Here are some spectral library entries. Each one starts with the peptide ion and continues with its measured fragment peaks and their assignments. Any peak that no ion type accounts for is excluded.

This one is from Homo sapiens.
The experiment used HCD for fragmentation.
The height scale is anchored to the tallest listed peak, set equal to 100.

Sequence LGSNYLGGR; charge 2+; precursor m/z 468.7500
136.08 : 22 immonium Y
143.12 : 11 a2
158.09 : 12 y1-NH3
171.11 : 26 b2
175.12 : 39 y1
202.08 : 10 internal SN
232.14 : 5 y2
240.14 : 3 b3-H2O
249.16 : 4 internal YL-CO
258.15 : 3 b3
259.10 : 3 internal GSN
272.14 : 9 y3-NH3
277.16 : 4 internal YL
289.16 : 83 y3
355.16 : 13 b4-NH3
365.15 : 9 internal SNY
385.22 : 9 y4-NH3
391.20 : 3 internal NYL
402.25 : 100 y4
403.20 : 3 y8-H2O 2+
565.31 : 54 y5
662.33 : 3 y6-NH3
679.35 : 33 y6
766.39 : 42 y7
805.40 : 11 y8-H2O
806.39 : 10 y8-NH3
823.41 : 85 y8
Posterior probability: 0.99